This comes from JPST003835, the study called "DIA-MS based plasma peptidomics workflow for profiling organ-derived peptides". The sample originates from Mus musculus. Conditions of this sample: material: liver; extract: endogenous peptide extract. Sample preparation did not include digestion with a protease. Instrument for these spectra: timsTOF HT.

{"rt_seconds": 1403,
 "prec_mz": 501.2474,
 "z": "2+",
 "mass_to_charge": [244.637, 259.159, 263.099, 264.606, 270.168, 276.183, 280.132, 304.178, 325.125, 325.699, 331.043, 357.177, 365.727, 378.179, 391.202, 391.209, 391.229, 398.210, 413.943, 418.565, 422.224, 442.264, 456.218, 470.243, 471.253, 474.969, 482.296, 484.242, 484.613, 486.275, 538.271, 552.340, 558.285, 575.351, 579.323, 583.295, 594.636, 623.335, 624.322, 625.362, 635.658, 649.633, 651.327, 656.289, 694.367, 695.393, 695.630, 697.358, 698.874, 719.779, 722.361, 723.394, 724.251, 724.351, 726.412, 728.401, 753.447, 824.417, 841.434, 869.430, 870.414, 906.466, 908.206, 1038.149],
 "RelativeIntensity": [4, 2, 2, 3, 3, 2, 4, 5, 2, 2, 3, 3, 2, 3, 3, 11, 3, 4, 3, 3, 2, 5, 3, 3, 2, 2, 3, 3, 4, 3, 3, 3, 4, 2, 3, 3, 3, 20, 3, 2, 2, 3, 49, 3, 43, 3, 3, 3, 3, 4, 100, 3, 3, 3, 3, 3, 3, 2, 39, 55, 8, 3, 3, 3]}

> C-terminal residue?
The residue is asparagine (N).

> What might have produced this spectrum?
RFSPYAFN
ID confidence: confident

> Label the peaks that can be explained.
ion	m/z
y2	280.132
b2	304.178
b3	391.209
b4++	244.637
b5	651.327
b6	722.361
b7	869.430
y2-NH3	263.099
b4-H2O	470.243
a2	276.183
a5	623.335
a6	694.367
a7	841.434

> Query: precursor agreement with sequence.
Theoretical m/z 501.2456; mass error +3.6 ppm.